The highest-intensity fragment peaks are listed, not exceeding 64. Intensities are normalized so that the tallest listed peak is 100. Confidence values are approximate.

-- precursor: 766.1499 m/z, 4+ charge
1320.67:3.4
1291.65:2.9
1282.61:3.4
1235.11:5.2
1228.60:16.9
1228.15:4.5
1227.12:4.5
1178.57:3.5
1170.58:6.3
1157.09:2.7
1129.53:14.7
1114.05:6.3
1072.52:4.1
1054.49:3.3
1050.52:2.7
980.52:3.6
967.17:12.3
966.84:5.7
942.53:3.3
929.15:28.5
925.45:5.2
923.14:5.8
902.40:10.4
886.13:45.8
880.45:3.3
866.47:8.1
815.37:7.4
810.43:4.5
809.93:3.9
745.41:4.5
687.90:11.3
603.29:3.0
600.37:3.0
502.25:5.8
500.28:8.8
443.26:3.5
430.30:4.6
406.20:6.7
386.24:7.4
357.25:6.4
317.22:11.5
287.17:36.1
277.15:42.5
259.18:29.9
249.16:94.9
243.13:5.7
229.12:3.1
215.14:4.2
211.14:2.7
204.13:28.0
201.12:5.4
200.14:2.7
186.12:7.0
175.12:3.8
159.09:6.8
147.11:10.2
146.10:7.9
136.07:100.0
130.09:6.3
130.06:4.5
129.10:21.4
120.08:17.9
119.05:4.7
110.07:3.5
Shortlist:
1) YLEPERWQLDLEDLYRPTWQLLGK [near certain, 99%]
Mods: none
Monoisotopic mass: 3060.5709 Da
Bonds covered: 13 of 23
Protein: Platelet-derived growth factor C (PDGFC, Q9NRA1)
Protein positions: 202-225
Observed mass: 3060.570 Da
Annotation:
129.10,y(1)-H2O
130.09,y(1)-NH3
136.07,immonium Y
147.11,y(1)
159.09,immonium W
186.12,y(2)-H2O
201.12,internal LD-CO
204.13,y(2)
215.14,internal LE-CO
229.12,internal LD
243.13,internal LE
249.16,a(2)
277.15,b(2)
317.22,y(3)
406.20,b(3)
430.30,y(4)
687.90,y(11)²⁺
745.41,y(12)²⁺
809.93,y(13)²⁺
810.43,y(13)²⁺ 13C
866.47,y(14)²⁺
886.13,y(21)³⁺
929.15,y(22)³⁺
942.53,y(8)
966.84,y(23)³⁺
967.17,y(23)³⁺ 13C
980.52,y(16)²⁺

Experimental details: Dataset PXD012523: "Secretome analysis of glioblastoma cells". Sample species: Homo sapiens. Enzyme used for proteolysis: trypsin. Fragmentation was carried out by HCD, with Q Exactive as the instrument.